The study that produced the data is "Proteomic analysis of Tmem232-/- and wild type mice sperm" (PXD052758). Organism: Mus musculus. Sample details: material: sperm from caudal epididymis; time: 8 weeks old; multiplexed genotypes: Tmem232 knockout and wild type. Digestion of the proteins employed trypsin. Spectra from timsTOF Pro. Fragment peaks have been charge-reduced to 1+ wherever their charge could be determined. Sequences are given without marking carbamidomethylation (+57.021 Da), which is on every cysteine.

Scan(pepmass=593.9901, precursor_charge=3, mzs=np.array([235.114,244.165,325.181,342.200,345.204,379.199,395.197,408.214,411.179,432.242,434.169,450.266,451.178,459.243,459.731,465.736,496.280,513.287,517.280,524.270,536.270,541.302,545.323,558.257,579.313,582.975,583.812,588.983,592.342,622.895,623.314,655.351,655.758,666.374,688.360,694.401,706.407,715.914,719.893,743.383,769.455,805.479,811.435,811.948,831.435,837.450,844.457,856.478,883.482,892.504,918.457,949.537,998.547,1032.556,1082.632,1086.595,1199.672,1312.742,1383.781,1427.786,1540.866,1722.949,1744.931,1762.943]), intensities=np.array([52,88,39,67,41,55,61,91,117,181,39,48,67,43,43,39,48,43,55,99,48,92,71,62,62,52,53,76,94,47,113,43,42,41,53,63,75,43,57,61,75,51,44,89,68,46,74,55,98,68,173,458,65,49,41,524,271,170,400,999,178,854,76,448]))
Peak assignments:
- 244.165: y2 +PK
- 432.242: y4 +ST
- 545.323: y5 +L
- 805.479: y7 +LF
- 892.504: y8 +S
- 949.537: y9 +G
- 1086.595: y10 +H
- 1199.672: y11 +L
- 1312.742: y12 +L
- 1427.786: y13 +D
- 1540.866: y14 +L
- 1722.949: y16 +E[-18.0106]A
- 831.435: b8
- 342.200: LDL internal
Best match: GE[-18.0106]ALDLLHGSLFLSTPK
Confidence: fair, 65%
Lower-ranked matches: GEALD[-18.0106]LLHGSLFLSTPK - speculative, 20%
Protein's organism: Mus musculus
Precursor neutral mass: 1778.948 Da